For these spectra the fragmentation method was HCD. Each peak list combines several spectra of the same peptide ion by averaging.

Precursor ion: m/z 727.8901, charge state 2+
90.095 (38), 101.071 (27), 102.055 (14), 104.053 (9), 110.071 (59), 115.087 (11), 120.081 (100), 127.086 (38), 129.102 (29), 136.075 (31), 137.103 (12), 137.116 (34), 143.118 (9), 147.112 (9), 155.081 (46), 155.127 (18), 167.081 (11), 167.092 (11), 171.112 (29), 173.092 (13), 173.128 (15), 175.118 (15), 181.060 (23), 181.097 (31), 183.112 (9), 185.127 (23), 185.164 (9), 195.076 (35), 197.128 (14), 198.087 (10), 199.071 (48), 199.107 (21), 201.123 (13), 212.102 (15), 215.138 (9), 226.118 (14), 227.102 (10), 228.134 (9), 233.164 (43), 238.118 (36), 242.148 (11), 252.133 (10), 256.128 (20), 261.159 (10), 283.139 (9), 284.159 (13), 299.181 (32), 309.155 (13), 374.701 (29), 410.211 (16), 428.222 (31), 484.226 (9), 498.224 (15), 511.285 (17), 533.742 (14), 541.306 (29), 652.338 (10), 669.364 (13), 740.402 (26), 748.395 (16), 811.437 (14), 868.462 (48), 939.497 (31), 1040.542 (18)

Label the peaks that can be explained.
155.127 is y1; 299.181 is y3; 428.222 is y4; 541.306 is y5; 669.364 is y6; 740.402 is y7; 811.437 is y8; 868.462 is y9; 939.497 is y10; 1040.542 is y11; 261.159 is b2; 137.116 is y1-H2O; 410.211 is y4-H2O; 652.338 is y6-NH3; 233.164 is a2; 238.118 is GPT-H2O internal; 256.128 is GPT internal; 101.071 is imm(Q); 102.055 is imm(E); 120.081 is imm(F)

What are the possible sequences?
{"IFGPTAGAAQLEGSK(+8.01)": "99%"}